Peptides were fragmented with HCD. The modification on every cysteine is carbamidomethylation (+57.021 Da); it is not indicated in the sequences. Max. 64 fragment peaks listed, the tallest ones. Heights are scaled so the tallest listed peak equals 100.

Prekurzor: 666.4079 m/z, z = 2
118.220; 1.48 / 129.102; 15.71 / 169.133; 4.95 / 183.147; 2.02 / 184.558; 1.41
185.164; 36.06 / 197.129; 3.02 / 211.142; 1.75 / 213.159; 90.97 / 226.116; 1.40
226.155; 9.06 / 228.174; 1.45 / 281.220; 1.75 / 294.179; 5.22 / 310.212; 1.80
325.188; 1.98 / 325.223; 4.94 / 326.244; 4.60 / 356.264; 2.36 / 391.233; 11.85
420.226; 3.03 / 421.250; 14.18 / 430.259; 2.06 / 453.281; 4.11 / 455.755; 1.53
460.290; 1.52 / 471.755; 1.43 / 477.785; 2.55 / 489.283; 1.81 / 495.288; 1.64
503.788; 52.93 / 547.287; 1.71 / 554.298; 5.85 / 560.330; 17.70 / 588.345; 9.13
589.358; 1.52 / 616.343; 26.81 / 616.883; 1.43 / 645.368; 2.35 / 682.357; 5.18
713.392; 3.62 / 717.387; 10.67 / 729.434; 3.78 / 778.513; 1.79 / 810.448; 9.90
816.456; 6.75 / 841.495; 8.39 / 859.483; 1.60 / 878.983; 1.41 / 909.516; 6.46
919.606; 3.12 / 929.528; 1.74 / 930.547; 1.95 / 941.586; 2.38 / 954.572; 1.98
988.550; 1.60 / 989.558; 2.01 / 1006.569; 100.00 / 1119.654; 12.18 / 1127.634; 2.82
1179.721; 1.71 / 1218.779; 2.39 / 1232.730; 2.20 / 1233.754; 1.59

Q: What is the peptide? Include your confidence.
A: VLIPVKQYPKF, 99%

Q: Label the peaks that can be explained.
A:
294.179	y2
391.233	y3
554.298	y4
682.357	y5
810.448	y6
909.516	y7
1006.569	y8
503.788	y8^2
1119.654	y9
560.330	y9^2
1232.730	y10
213.159	b2
326.244	b3
778.513	b7
941.586	b8
989.558	y8-NH3
185.164	a2
169.133	internal PV-CO
183.147	internal IP-CO
197.129	internal PV
211.142	internal IP
226.155	internal PK
310.212	internal IPV
325.223	internal PVK
420.226	internal KQY
453.281	internal PVKQ
616.343	internal PVKQY
713.392	internal PVKQYP

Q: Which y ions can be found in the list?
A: y2, y3, y4, y5, y6, y7, y8, y9 and y10.

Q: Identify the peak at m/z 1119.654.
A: m/z 1119.654 is identified as y9, representing the last 9 residues (IPVKQYPKF), charge 1+.

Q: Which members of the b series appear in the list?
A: b2, b3, b7 and b8.

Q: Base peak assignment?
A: m/z 1006.569: y8, the last 8 residues (PVKQYPKF), charge 1+.